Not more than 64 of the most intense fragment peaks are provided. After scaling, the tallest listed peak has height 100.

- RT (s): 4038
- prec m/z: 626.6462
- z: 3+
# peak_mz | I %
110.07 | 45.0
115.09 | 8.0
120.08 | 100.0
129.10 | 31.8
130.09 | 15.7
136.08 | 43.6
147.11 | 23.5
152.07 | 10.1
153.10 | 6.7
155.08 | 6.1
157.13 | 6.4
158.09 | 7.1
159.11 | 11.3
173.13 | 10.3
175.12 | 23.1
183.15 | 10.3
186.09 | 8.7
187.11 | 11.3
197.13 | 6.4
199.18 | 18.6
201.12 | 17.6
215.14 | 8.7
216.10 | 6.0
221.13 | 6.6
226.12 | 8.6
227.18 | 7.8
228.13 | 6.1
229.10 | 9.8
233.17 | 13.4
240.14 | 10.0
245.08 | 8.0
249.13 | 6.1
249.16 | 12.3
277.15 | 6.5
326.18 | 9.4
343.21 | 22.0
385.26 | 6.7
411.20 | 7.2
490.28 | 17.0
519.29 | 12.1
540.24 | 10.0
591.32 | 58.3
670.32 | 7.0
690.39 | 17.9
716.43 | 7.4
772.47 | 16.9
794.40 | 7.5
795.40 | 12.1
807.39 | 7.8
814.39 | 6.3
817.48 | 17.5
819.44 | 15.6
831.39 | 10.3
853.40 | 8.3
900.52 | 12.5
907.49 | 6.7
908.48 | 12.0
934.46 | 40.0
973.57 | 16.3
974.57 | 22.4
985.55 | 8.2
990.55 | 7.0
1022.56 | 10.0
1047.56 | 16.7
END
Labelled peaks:
  175.12 y1
  343.21 y3
  490.28 y4
  591.32 y5
  690.39 y6
  819.44 y7
  934.46 y8
  1047.56 y9
  831.39 b9
  158.09 y1-17
  326.18 y3-17
  240.14 b3-18
  120.08 Imm-F
Rank 1: GSISDGSNILDEVTFPAR (confidence 90%)
Mods: none | Error: +0.1 ppm | From protein: Membrane protein MLC1 (Mlc1, Q8VHK5) | Species: Mus musculus | Order not shown by the fragments: G1-I9, P16-A17

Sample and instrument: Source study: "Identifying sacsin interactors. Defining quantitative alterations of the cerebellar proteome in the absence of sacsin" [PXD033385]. The study's record names Homo sapiens and Mus musculus. Recorded for this sample: strain: C57BL/6; material: cerebellum; genotype: wild type; extract: whole tissue lysate (8 M urea); method: Orbitrap Exploris 480. Proteins were digested with trypsin. Fragmentation | HCD.